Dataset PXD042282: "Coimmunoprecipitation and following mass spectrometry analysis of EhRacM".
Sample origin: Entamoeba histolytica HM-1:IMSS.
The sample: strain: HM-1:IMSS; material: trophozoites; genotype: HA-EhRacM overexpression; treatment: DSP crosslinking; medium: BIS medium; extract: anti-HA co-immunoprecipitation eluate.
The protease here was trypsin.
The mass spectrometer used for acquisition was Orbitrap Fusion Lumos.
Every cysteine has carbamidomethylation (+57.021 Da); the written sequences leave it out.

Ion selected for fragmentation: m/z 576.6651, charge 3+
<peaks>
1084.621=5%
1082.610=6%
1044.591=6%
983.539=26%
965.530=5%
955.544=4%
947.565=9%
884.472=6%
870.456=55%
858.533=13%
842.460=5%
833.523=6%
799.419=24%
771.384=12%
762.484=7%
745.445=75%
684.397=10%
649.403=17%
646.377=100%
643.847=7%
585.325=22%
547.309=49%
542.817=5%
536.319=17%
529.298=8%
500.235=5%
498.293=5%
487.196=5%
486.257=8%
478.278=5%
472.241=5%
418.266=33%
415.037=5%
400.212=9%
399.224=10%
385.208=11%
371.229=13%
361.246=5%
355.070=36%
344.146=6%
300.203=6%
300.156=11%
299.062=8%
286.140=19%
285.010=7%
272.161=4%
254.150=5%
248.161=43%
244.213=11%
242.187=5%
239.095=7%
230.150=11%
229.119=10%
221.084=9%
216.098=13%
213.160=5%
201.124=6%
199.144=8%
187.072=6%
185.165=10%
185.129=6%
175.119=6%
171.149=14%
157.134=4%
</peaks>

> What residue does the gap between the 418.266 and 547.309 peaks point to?
The step is 129.043; glutamate (E) has residue mass 129.043 and matches it.

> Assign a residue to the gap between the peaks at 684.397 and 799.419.
The spacing of 115.022 matches aspartate (D), whose residue mass is 115.027.

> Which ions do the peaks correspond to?
ion	m/z
y2 +TK	248.161
y3 +I	361.246
y4 +G	418.266
y5 +E	547.309
y6 +V	646.377
y7 +V	745.445
y8 +L	858.533
y10 +DA	1044.591
b2 +LK	242.187
b3 +E	371.229
b4 +D	486.257
b5 +V	585.325
b6 +V	684.397
b7 +D	799.419
b7^2	400.212
b8 +A	870.456
b9 +L	983.539
b10 +V	1082.610
y2-18	230.150
y4-17^2	201.124
y5-18	529.298
b9-18	965.530
a8	842.460
a9	955.544
int(AL-28)	157.134
int(VV-28)	171.149
int(AL)	185.129
int(LV-28)	185.165
int(DA)	187.072
int(VV)	199.144
int(LV)	213.160
int(VE)	229.119
int(GIT-18)	254.150
int(GIT)	272.161
int(VDA)	286.140
int(DAL)	300.156
int(EDV)	344.146
int(VVDA)	385.208
int(VDAL)	399.224
int(KEDV)	472.241

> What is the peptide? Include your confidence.
* LKEDVVDALVVEGITK 0.99
Further peaks fit a co-eluting peptide: TNNISDHNALLTIFR [z=3] - y1 175.119, b2 216.098, y4 536.319, y5 649.403, y6 762.484, y7 833.523, y8 947.565, y9 1084.621